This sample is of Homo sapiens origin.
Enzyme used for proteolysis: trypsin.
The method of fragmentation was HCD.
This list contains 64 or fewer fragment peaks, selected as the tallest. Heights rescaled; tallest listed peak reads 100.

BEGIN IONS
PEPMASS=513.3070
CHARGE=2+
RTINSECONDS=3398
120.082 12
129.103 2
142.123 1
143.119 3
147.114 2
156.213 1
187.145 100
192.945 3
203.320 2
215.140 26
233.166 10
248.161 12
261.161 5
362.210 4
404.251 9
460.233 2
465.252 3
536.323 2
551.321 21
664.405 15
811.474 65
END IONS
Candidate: TLFIFGVTK - tentative; or TLFLFGVTK - tentative
Leucine and isoleucine cannot be told apart here.
Observed mass: 1024.599 Da
Fragment ions, taking the likeliest candidate: immonium F (120.082), y(1)-H2O (129.103), y(1) (147.114), a(2) (187.145), b(2) (215.140), int. LF-CO (233.166), y(2) (248.161), int. LF (261.161), b(3) (362.210), y(4) (404.251), int. FIFG (465.252), y(5) (551.321), y(6) (664.405), y(7) (811.474)